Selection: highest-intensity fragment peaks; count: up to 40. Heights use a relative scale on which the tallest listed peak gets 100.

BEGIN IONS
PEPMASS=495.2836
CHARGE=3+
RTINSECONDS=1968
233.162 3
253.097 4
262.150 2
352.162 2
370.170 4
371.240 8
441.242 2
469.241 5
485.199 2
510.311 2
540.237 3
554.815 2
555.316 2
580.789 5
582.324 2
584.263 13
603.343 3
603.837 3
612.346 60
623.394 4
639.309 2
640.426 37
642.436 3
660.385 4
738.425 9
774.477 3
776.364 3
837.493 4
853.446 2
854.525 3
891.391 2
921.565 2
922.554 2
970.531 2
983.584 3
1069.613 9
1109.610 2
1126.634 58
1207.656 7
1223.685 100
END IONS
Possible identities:
- FLPGSQVDIRPVR | 99%
Modified residues: none
Formula: C67H110N20O18
Calculated mass: 1482.8307 Da
Share of listed intensity explained: 83%
Bond coverage: 6 of 12
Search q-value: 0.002
From protein: 30S ribosomal protein S1 (CCNA_03702, A0A0H3CCW5)
Neutral mass: 1482.829 Da
Marked peaks: y(11) (1223.685) | y(11)^2 (612.346) | y(10) (1126.634) | y(5) (640.426) | y(9) (1069.613) | y(6)-NH3 (738.425) | y(3) (371.240) | internal PGSQV (469.241) | y(7)-NH3 (837.493) | internal PGSQ (370.170) | y(5)-NH3 (623.394) | y(11)-H2O^2 (603.343) | y(11)-NH3^2 (603.837) | y(7) (854.525) | a(2) (233.162) | y(4)-NH3 (510.311) | y(10)-H2O^2 iso1 (555.316) | y(10)-NH3 (1109.610) | y(10)-H2O^2 (554.815)

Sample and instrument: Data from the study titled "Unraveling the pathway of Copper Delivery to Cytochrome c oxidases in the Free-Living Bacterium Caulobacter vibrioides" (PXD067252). This one is from Caulobacter vibrioides NA1000. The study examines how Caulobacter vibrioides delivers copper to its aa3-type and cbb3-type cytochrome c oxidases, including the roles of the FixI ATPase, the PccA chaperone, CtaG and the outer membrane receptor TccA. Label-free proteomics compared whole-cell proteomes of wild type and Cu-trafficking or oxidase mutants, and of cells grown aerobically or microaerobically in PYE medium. Sample conditions: strain: NA1000; material: whole cells. The peptides come from proteins digested with trypsin. The peptides were measured on timsTOF Pro.